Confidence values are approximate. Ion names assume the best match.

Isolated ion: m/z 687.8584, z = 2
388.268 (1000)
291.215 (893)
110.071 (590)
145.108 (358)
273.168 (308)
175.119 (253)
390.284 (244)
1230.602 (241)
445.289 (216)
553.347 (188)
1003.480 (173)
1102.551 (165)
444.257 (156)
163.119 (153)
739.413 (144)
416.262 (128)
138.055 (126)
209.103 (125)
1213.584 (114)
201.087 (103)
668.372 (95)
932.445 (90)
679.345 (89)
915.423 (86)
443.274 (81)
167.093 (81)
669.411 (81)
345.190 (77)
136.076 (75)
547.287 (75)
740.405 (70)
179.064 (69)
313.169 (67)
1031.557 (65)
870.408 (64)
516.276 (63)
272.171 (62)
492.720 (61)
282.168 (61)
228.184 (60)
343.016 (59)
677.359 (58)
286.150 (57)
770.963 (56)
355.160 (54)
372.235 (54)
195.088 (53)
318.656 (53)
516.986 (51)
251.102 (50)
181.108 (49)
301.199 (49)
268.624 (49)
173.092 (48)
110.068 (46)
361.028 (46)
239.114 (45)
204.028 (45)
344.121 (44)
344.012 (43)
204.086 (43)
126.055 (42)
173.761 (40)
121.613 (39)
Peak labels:
  145.108 tag ion
  273.168 b1
  175.119 y1
  1003.480 y9
  1102.551 y10
  932.445 y8
  679.345 precursor-NH3 2+
  915.423 y8-NH3
  443.274 b3
  547.287 y5
  372.235 b2
Top candidate: [+144.1021]-QVAQQEAETAR 0.98
Mods: an iTRAQ 4-plex tag on the N-terminus; Chemical formula: C53[13C]3H95N18[15N]O21; Calculated monoisotopic mass: 1373.7021 Da; Precursor error: +0.1 ppm; Matched intensity: 21%; Taxon: Mus musculus; Order not shown by the fragments: Q4-E6, A7-A10

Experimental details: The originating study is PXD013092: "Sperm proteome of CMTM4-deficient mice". The sample comes from Mus musculus. Sample details: material: sperm; itraq mix: Cmtm4 knockout and wild type. The protease used was trypsin. The instrument used was Q Exactive.